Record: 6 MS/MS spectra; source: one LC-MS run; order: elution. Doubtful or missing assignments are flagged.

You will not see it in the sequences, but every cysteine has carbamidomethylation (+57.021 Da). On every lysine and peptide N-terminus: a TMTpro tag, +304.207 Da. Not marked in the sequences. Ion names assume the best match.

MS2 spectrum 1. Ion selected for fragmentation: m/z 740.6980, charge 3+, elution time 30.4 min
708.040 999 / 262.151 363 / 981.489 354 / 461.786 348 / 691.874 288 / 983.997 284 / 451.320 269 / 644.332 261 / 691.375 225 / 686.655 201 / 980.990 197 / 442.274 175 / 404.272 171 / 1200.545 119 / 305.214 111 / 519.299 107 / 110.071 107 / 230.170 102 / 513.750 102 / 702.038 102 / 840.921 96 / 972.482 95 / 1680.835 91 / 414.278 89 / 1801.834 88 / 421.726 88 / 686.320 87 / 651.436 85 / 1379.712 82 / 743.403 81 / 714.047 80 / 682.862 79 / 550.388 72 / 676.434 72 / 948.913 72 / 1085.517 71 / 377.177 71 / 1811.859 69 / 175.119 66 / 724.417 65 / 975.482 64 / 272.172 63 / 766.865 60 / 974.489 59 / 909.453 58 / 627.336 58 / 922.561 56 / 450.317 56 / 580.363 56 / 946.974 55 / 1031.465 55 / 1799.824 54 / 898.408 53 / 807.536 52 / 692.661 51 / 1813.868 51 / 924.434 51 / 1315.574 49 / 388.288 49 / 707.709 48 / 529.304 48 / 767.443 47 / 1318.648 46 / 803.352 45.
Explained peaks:
m/z 451.32: y1 +K
m/z 550.39: y2 +V
m/z 651.44: y3 +T
m/z 807.54: y4 +R
m/z 404.27: y4++
m/z 922.56: y5 +D
m/z 461.79: y5++
m/z 519.30: y6++ +D
m/z 627.34: y8++ +TD
m/z 442.27: b1 +H
m/z 529.30: b2 +S
m/z 644.33: b3 +D
m/z 743.40: b4 +V
m/z 1379.71: y10-H3PO4
m/z 1680.84: y13-H3PO4
m/z 840.92: y13-H3PO4++
m/z 1085.52: b8-H3PO4
m/z 1200.55: b9-H3PO4
m/z 1315.57: b10-H3PO4
m/z 414.28: a1
m/z 708.04: precursor-H3PO4+++
m/z 110.07: imm. H
m/z 305.21: whole tag
What it could be:
#1 HSDVGS[Phospho]TDDDRTVK	0.95
Mods: phosphorylation on S6
Observed mass: 2219.072 Da

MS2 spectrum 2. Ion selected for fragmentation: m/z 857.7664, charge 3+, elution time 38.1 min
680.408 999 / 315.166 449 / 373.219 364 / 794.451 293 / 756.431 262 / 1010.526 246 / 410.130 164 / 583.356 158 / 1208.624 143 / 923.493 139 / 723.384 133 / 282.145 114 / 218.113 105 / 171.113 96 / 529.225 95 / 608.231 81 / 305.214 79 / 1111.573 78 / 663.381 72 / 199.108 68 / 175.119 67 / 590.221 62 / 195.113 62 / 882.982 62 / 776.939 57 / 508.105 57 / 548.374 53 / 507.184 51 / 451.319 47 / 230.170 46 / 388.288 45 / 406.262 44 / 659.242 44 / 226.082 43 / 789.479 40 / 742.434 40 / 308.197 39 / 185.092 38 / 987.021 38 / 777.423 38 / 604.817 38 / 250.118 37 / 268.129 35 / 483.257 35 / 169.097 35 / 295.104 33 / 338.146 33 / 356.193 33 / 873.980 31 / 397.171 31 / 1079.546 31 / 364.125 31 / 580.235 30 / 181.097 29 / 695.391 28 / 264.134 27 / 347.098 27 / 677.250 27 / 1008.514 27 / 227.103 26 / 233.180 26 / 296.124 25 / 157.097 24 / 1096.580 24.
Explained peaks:
m/z 175.12: y1 +R
m/z 373.22: y3 +PT
m/z 583.36: y5 +PL
m/z 680.41: y6 +P
m/z 794.45: y7 +N
m/z 923.49: y8 +E
m/z 1010.53: y9 +S
m/z 1111.57: y10 +T
m/z 1208.62: y11 +P
m/z 604.82: y11++
m/z 356.19: y3-NH3
m/z 663.38: y6-NH3
m/z 777.42: y7-NH3
m/z 171.11: int(PT-CO)
m/z 181.10: int(PT-H2O)
m/z 195.11: int(PP)
m/z 199.11: int(PT)
m/z 308.20: int(PPL)
m/z 529.23: int(PTSEN)
m/z 305.21: whole tag
What it could be:
#1 VEMPRQN[Deamidated]SDPTSENPPLPTR isolated at M+1	0.60
#2 VEMPRQ[Deamidated]NSDPTSENPPLPTR isolated at M+1	0.20
#3 VEMPRQNSDPTSENPPLPTR isolated at M+2	0.05
Either deamidation, or the instrument picked a heavier isotope.
Observed mass: 2570.277 Da (M+1 peak)

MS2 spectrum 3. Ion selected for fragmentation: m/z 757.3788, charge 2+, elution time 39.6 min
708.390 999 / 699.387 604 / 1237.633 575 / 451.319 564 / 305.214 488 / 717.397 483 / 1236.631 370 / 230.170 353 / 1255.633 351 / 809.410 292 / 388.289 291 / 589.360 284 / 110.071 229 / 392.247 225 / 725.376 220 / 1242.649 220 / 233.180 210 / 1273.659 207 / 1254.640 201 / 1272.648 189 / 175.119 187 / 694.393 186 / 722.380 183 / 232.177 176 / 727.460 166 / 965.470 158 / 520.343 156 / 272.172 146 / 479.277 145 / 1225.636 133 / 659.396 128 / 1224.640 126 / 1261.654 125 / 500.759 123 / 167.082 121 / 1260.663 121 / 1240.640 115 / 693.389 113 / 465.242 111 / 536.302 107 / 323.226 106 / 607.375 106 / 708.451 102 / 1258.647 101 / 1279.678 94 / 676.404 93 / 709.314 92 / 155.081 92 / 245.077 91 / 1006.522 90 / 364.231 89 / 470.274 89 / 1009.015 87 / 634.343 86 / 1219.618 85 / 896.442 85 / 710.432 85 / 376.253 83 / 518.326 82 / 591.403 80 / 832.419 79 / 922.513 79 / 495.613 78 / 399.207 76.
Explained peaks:
m/z 451.32: y1 +K
m/z 392.25: b1 +S
m/z 479.28: b2 +S
m/z 536.30: b3 +G
m/z 722.38: b4 +W
m/z 809.41: b5 +S
m/z 896.44: b6 +S
m/z 520.34: y2-H3PO4
m/z 607.38: y3-H3PO4
m/z 965.47: b7-H3PO4
m/z 708.39: precursor-H3PO4++
m/z 305.21: whole tag
What it could be:
#1 SSGWSSS[Phospho]K	0.99
Mods: phosphorylation on S7
Observed mass: 1512.743 Da

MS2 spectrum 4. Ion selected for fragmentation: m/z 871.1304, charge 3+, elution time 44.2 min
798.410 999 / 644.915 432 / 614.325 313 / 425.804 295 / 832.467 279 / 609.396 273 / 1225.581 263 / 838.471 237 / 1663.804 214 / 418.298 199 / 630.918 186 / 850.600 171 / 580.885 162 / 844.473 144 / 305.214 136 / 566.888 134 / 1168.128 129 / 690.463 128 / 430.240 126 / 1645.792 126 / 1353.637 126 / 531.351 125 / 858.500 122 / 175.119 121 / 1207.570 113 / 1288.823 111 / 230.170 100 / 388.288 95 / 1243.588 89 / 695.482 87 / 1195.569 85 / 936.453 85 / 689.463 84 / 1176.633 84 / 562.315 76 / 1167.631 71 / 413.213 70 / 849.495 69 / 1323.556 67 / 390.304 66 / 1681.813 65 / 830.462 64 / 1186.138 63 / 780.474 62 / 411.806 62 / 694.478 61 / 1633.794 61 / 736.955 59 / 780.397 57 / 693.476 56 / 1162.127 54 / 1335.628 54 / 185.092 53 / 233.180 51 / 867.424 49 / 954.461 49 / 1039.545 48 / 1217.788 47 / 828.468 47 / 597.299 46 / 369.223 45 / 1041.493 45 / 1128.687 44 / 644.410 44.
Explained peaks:
m/z 175.12: y1 +R
m/z 430.24: y4 +PSA
m/z 614.33: y6 +PS
m/z 798.41: y8 +PS
m/z 1323.56: y13
m/z 418.30: b1 +L
m/z 850.60: b2 +K
m/z 425.80: b2++
m/z 531.35: b5++ +PGG
m/z 580.89: b6++ +V
m/z 1217.79: b7 +G
m/z 609.40: b7++
m/z 1288.82: b8 +A
m/z 644.92: b8++
m/z 736.96: b10++ +PS
m/z 780.47: b11++ +S
m/z 413.21: y4-NH3
m/z 597.30: y6-NH3
m/z 780.40: y8-H2O
m/z 867.42: y9-H3PO4
m/z 954.46: y10-H3PO4
m/z 1041.49: y11-H3PO4
m/z 1225.58: y13-H3PO4
m/z 1353.64: y15-H3PO4
m/z 1663.80: y19-H3PO4
m/z 858.50: b13-H3PO4++
m/z 1039.55: b16-NH3++
m/z 390.30: a1
m/z 838.47: precursor-H3PO4+++
m/z 185.09: int(PS)
m/z 305.21: whole tag
What it could be:
#1 LKPGGVGAPSSSS[Phospho]PSPSPSAR	0.95
Mods: phosphorylation on S13
Observed mass: 2610.369 Da

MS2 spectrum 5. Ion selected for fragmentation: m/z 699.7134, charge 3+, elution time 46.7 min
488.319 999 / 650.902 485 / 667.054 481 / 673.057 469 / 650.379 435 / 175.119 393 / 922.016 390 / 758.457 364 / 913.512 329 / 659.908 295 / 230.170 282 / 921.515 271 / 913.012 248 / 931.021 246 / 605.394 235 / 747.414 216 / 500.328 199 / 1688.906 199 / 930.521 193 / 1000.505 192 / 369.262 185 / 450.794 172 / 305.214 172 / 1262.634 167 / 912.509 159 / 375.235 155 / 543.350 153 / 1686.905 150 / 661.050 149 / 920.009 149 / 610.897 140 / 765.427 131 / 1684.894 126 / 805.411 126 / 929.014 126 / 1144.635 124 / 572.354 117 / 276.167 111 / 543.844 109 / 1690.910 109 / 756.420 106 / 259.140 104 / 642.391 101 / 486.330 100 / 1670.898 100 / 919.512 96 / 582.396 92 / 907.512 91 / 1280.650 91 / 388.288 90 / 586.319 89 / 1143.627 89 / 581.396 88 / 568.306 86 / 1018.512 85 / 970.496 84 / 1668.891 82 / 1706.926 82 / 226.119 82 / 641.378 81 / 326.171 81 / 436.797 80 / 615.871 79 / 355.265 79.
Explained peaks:
m/z 175.12: y1 +R
m/z 276.17: y2 +T
m/z 375.24: y3 +V
m/z 488.32: y4 +L
m/z 369.26: b1++ +K
m/z 450.79: b2++ +Y
m/z 500.33: b3++ +V
m/z 543.84: b4++ +S
m/z 572.35: b5++ +G
m/z 615.87: b6++ +S
m/z 805.41: b9++ +S[Phospho]PD
m/z 259.14: y2-NH3
m/z 586.32: y5-NH3
m/z 1000.51: y10-H3PO4
m/z 1262.63: y12-H3PO4
m/z 650.38: b7-H3PO4++
m/z 756.42: b9-H3PO4++
m/z 667.05: precursor-H3PO4+++
m/z 326.17: int(PDL)
m/z 305.21: whole tag
What it could be:
#1 KYVSGSS[Phospho]PDLVTR	0.95
Mods: phosphorylation on S7
Observed mass: 2096.118 Da

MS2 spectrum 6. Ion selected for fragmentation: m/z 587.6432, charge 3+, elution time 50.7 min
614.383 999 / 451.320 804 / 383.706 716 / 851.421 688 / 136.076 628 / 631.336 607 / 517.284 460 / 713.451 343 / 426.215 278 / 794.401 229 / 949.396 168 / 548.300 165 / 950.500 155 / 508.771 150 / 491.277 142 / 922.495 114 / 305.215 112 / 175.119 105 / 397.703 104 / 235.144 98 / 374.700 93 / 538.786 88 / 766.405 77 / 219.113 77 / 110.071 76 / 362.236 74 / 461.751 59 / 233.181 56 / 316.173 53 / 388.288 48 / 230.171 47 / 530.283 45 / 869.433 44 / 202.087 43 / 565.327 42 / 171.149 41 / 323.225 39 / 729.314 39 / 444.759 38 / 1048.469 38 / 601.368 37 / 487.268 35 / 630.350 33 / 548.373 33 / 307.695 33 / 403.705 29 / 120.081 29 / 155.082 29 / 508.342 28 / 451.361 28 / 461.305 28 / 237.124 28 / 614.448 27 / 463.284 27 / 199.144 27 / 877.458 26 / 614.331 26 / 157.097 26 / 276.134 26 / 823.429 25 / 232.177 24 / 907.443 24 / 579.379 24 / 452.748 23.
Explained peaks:
m/z 451.32: y1 +K
m/z 614.38: y2 +Y
m/z 307.70: y2++
m/z 713.45: y3 +V
m/z 362.24: b1 +G
m/z 491.28: b2 +E
m/z 548.30: b3 +G
m/z 729.31: b4 +T[Phospho]
m/z 949.40: b6 +YG
m/z 1048.47: b7 +V
m/z 530.28: b3-H2O
m/z 631.34: b4-H3PO4
m/z 794.40: b5-H3PO4
m/z 851.42: b6-H3PO4
m/z 463.28: a2
m/z 157.10: int(GV)
m/z 171.15: int(VV-CO)
m/z 199.14: int(VV)
m/z 136.08: imm. Y
m/z 305.22: whole tag
What it could be:
#1 GEGT[Phospho]YGVVYK	0.99
Mods: phosphorylation on T4
Observed mass: 1759.908 Da

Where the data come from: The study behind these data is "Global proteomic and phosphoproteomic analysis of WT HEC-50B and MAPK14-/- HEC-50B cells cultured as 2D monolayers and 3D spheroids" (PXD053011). Species of origin: Homo sapiens. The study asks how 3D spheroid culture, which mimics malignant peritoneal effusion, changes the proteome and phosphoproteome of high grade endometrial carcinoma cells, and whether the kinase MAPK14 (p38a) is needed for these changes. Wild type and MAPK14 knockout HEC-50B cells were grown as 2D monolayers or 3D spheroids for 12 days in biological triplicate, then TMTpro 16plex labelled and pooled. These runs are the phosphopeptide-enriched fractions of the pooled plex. Sample conditions: strain: HEC-50B; material: cells; time: 12 days culture; extract: phosphopeptides (Fe-NTA enrichment); mixed conditions: wild type and MAPK14 knockout, 2D monolayer and 3D spheroid; fraction: 1. Proteolysis: trypsin. Spectra were recorded on Orbitrap Exploris 480 using HCD fragmentation.